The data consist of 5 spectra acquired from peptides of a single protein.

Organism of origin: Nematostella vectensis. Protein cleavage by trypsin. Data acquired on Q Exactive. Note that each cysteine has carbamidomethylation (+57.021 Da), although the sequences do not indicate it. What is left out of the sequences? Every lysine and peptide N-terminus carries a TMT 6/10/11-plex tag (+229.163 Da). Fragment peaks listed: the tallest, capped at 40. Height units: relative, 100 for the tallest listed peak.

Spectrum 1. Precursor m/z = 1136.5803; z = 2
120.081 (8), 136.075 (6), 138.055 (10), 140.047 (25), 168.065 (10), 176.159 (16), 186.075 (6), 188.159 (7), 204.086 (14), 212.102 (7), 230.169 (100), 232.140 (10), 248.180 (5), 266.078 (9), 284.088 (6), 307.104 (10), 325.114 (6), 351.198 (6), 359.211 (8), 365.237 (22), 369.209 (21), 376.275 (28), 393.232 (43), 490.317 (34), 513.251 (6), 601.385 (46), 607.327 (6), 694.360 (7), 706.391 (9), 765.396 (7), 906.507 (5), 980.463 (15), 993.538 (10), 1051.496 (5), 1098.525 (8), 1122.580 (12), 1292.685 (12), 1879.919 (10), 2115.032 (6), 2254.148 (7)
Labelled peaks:
* 120.081 = immonium F
* 136.075 = immonium Y
* 230.169 = intact tag
* 365.237 = a_1
* 376.275 = y_1
* 393.232 = b_1
* 490.317 = y_2
* 706.391 = y_4
* 906.507 = y_6
* 980.463 = b_6
* 993.538 = y_7
* 1051.496 = b_7
* 1122.580 = y_8
* 1292.685 = y_10
* 1879.919 = y_15
Peptide call: YPNFNDAVESSLTDNK
Match confidence: 99%

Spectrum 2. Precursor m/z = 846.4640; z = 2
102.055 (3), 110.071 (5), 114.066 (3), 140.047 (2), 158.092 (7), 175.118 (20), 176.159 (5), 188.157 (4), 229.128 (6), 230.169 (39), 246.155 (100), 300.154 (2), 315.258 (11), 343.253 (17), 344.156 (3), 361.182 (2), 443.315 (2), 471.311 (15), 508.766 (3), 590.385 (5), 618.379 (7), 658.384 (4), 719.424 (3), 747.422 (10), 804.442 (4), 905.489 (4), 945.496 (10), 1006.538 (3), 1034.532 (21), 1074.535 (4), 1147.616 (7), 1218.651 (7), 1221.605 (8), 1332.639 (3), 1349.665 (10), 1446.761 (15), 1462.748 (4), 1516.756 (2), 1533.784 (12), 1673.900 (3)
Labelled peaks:
* 102.055 = immonium E
* 158.092 = y_1-NH3
* 175.118 = y_1
* 229.128 = y_2-NH3
* 230.169 = intact tag
* 246.155 = y_2
* 300.154 = int. ALD
* 315.258 = a_1
* 343.253 = b_1
* 344.156 = y_3-NH3
* 361.182 = y_3
* 443.315 = a_2
* 471.311 = b_2
* 590.385 = a_3
* 618.379 = b_3
* 658.384 = y_6
* 719.424 = a_4
* 747.422 = b_4
* 804.442 = b_5
* 905.489 = b_6
* 945.496 = y_9
* 1006.538 = a_7
* 1034.532 = b_7
* 1074.535 = y_10
* 1147.616 = b_8
* 1218.651 = b_9
* 1221.605 = y_11
* 1332.639 = y_12-NH3
* 1349.665 = y_12
* 1446.761 = b_11
Peptide call: LQFEGTEIALDAR
Match confidence: 99%

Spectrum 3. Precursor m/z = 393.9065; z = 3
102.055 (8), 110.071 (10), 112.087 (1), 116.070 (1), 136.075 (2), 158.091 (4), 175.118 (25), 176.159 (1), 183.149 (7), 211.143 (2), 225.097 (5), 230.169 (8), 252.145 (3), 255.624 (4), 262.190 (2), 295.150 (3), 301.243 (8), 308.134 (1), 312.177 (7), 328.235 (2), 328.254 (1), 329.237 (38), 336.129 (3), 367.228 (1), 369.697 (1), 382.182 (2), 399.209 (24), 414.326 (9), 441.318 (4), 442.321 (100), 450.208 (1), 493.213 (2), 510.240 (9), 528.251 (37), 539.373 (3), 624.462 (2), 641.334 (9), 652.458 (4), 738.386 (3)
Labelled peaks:
* 102.055 = immonium E
* 110.071 = immonium H
* 112.087 = immonium R-NH3
* 158.091 = y_1-NH3
* 175.118 = y_1
* 183.149 = int. IP-CO
* 211.143 = int. IP
* 225.097 = int. SH
* 230.169 = intact tag
* 255.624 = y_4-H2O^2
* 295.150 = y_2-NH3
* 301.243 = a_1
* 312.177 = y_2
* 329.237 = b_1
* 369.697 = y_6^2
* 382.182 = y_3-NH3
* 399.209 = y_3
* 414.326 = a_2
* 442.321 = b_2
* 510.240 = y_4-H2O
* 528.251 = y_4
* 539.373 = b_3
* 624.462 = a_4
* 641.334 = y_5
* 652.458 = b_4
* 738.386 = y_6
Peptide call: VIPIESHR
Match confidence: 99%

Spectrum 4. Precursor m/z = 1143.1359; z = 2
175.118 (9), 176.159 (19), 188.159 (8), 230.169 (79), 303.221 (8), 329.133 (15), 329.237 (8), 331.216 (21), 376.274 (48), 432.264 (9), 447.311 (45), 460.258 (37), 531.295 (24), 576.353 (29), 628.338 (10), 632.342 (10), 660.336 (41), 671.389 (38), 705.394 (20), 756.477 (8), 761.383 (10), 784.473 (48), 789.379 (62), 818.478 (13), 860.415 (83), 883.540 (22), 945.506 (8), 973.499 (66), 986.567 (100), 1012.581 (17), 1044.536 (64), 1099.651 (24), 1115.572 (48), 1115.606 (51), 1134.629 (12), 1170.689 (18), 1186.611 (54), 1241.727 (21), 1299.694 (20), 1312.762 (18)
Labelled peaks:
* 230.169 = intact tag
* 303.221 = a_1
* 331.216 = b_1
* 376.274 = y_1
* 432.264 = a_2
* 447.311 = y_2
* 460.258 = b_2
* 531.295 = b_3
* 576.353 = y_3
* 632.342 = a_4
* 660.336 = b_4
* 705.394 = y_4
* 761.383 = a_5
* 789.379 = b_5
* 818.478 = y_5
* 860.415 = b_6
* 945.506 = a_7
* 973.499 = b_7
* 986.567 = y_7
* 1044.536 = b_8
* 1099.651 = y_8
* 1115.572 = b_9
* 1170.689 = y_9
* 1186.611 = b_10
* 1241.727 = y_10
* 1299.694 = b_11
* 1312.762 = y_11
Peptide call: TEAEEALAAALPALEEAK
Match confidence: 99%

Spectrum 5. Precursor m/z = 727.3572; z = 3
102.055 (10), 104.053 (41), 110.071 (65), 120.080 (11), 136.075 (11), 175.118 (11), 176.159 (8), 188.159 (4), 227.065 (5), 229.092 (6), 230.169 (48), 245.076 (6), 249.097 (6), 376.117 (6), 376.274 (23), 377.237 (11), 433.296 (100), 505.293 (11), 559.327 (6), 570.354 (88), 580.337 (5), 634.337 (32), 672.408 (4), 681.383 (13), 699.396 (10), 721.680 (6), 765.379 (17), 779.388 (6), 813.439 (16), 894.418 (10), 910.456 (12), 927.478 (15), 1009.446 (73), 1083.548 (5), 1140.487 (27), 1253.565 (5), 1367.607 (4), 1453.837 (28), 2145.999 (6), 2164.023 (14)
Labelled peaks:
* 102.055 = immonium E
* 104.053 = immonium M
* 110.071 = immonium H
* 120.080 = immonium F
* 227.065 = int. ED-H2O
* 229.092 = int. NN
* 230.169 = intact tag
* 245.076 = int. ED
* 376.117 = int. MED
* 376.274 = y_1
* 377.237 = b_1
* 433.296 = y_2
* 505.293 = b_2
* 570.354 = y_3
* 634.337 = b_3
* 681.383 = y_4-H2O
* 699.396 = y_4
* 721.680 = parent-NH3^3
* 765.379 = b_4
* 813.439 = y_5
* 894.418 = b_5
* 910.456 = y_6-NH3
* 927.478 = y_6
* 1009.446 = b_6
* 1140.487 = b_7
* 1253.565 = b_8
* 1367.607 = b_9
Peptide call: FQEMEDMLNNEHGK
Match confidence: 99%

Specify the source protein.
AAA+ ATPase domain-containing protein (NEMVEDRAFT_v1g245829, A7SK91).